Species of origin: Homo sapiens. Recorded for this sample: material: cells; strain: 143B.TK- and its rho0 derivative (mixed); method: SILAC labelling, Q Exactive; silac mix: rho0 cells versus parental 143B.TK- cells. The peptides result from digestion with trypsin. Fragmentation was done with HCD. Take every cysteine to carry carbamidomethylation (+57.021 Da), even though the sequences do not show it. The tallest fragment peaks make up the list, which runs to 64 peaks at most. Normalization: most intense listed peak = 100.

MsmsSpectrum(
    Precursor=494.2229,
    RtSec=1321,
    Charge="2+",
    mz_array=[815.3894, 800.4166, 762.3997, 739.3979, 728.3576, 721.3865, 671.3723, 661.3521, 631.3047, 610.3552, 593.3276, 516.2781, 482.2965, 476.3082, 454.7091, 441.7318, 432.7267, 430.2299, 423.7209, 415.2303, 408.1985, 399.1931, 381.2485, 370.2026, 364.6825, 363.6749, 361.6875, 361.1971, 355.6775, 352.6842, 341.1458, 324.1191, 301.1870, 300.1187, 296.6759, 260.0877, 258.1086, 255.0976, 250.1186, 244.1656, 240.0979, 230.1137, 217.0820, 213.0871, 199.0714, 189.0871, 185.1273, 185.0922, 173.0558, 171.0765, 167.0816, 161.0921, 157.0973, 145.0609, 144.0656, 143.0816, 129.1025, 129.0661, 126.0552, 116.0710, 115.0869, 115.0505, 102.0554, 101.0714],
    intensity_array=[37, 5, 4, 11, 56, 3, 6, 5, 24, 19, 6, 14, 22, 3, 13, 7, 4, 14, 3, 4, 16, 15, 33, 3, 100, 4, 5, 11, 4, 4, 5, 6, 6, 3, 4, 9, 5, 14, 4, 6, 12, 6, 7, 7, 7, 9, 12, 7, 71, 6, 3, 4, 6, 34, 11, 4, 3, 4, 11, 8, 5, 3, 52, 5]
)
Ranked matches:
  [Carbamyl]-ESPDTNGPK (firm)
PTMs: carbamylation on the N-terminus; Formula: C39H62N12O18; Calculated mass: 986.4305 Da; Precursor mass error: +0.8 ppm; Share of listed intensity explained: 62%; Protein's organism: Homo sapiens; Neutral mass: 986.431 Da; Order not fixed by the main ion series: P8-K9
What each peak is: {"102.0554": "E immonium", "129.1025": "y1-H2O", "145.0609": "a1", "157.0973": "int SP-CO", "167.0816": "int SP-H2O", "173.0558": "b1", "185.0922": "int SP", "189.0871": "int DT-CO", "199.0714": "int DT-H2O", "213.0871": "int PD", "217.0820": "int DT", "244.1656": "y2", "260.0877": "b2", "300.1187": "int SPD", "301.1870": "y3", "355.6775": "y7-H2O^2+", "364.6825": "y7^2+", "399.1931": "y8-H2O^2+", "408.1985": "y8^2+", "415.2303": "y4", "516.2781": "y5", "631.3047": "y6", "728.3576": "y7", "815.3894": "y8"}